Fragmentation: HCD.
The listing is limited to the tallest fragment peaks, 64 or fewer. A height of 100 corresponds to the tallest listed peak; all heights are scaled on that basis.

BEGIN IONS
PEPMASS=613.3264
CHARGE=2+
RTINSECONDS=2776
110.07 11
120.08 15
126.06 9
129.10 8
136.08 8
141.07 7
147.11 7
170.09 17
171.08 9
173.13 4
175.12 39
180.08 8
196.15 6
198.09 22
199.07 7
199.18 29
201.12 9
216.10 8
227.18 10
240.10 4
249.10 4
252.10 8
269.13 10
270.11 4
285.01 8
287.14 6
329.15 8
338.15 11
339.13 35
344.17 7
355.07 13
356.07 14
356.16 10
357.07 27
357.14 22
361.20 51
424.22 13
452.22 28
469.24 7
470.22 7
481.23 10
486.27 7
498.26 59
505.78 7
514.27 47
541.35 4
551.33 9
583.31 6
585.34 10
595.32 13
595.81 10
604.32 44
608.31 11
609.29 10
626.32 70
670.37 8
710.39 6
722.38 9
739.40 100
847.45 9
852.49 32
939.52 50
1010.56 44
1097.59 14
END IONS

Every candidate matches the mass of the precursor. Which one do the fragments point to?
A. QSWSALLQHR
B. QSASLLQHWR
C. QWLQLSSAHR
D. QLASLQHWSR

B

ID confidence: confident
Marked peaks: y5+ (739.40); y4+ (626.32); y3+ (498.26); y2+ (361.20); y7+ (939.52); precursor-H2O++ (604.32); y8+ (1010.56); y1+ (175.12); y6+ (852.49); int(LL-CO) (199.18); b4-NH3+ (357.14); b2-H2O+ (198.09); y9+ (1097.59); immonium H (110.07); y4-H2O+ (608.31); y4-NH3+ (609.29); b3-H2O+ (269.13); b4-H2O+ (356.16); int(LL) (227.18); y3-NH3+ (481.23); y5-NH3+ (722.38); b8-H2O+ (847.45); int(SL) (201.12); b2+ (216.10); y2-NH3+ (344.17); b2-NH3+ (199.07); y8++ (505.78); b5-H2O+ (469.24); b7-H2O+ (710.39); b3+ (287.14); b6-NH3+ (583.31); int(SL-CO) (173.13); b3-NH3+ (270.11)